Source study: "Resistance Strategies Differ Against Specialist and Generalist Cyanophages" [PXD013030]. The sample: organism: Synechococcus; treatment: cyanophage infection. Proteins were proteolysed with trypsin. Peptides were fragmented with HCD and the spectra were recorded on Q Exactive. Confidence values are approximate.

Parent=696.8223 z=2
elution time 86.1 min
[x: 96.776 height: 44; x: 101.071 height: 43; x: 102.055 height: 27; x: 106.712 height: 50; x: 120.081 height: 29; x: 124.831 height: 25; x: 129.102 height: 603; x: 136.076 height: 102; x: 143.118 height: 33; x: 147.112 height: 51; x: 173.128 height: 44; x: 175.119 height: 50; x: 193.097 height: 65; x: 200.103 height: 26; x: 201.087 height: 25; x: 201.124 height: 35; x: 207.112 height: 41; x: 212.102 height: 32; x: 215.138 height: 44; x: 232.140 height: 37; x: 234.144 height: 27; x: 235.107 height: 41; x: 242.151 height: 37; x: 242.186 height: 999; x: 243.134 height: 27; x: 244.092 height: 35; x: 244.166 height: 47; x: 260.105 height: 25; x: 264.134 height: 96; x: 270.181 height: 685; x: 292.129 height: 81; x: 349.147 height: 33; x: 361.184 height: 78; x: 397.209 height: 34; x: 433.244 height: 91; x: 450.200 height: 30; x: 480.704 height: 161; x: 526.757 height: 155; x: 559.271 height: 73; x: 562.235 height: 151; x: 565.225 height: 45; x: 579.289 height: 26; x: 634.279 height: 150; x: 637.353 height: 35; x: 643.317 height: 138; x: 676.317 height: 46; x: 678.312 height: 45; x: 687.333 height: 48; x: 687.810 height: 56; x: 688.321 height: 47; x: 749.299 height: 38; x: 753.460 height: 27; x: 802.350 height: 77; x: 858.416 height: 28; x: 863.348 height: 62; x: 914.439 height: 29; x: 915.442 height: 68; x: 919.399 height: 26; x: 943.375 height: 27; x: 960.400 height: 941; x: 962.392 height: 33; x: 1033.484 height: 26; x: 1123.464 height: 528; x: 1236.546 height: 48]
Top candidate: [+57.0215]-VLYPNDGTDEGR
Match confidence: more likely than not, 80%
Could also be: something unlisted [less likely, 20%]
Observed mass: 1391.630 Da
Peak annotations: Imm-E (102.055) | a1 (129.102) | Imm-Y (136.076) | y1 (175.119) | internal PN (212.102) | y2 (232.140) | a2 (242.186) | b2 (270.181) | y3 (361.184) | b3 (433.244) | y9^2 (480.704) | y10^2 (562.235) | y6 (634.279) | y7 (749.299) | y8 (863.348) | y9-NH3 (943.375) | y9 (960.400) | y10 (1123.464) | y11 (1236.546)